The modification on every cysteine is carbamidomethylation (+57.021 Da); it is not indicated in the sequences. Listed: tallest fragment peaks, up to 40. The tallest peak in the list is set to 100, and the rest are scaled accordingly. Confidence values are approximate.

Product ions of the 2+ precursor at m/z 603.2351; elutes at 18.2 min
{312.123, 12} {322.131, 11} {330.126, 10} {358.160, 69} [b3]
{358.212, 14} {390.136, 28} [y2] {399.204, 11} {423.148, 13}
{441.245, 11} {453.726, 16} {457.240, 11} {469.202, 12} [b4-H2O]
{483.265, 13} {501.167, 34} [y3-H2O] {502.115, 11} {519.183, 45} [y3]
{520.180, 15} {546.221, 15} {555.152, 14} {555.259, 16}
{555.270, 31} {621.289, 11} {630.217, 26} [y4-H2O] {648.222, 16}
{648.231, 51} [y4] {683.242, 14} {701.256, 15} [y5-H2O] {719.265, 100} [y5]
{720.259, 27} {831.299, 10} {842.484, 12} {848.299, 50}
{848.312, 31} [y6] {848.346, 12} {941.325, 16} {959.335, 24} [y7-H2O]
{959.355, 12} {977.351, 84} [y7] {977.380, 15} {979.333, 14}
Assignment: DLEEAEEY(+79.97)K
ID confidence: 99%
Modified residues: phosphorylation on Y8
Formula: C48H73N10O24P
Calculated mass: 1204.4537 Da
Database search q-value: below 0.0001
Protein match: Tubulin-specific chaperone A (TBCA, O75347)
Protein positions: 87-95
Residues whose order the peaks leave open: D1-L2, Y8-K9

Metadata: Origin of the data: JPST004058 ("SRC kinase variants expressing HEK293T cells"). The sample originates from Homo sapiens. Sample conditions: strain: HEK293T; material: cell lysate; extract: TiO2 phosphopeptide enrichment. For digestion, trypsin was used.